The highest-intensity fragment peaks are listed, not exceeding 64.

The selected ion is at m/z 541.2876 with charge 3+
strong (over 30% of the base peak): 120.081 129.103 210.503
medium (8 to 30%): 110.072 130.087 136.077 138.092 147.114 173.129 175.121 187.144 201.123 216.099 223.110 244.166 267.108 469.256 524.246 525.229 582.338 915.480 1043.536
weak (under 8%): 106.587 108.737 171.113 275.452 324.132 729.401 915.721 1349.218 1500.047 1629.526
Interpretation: IKAEHQDAFLFFR, probability 98%
Modified residues: none
Monoisotopic mass: 1620.8413 Da
Precursor error: -0.2 ppm
Share of listed intensity explained: 28%
Backbone bonds with an ion: 6 of 12
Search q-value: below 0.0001
Stretches of unproven order: I1-H5, D7-A8
What each peak is:
120.08,immonium F
110.07,immonium H
469.26,y3
582.34,y4
175.12,y1
915.48,y7
1043.54,y8
729.40,y5

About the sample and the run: The sample is from Bacillus subtilis subsp. subtilis str. 168. Digest: trypsin. The peptides were measured on Q Exactive.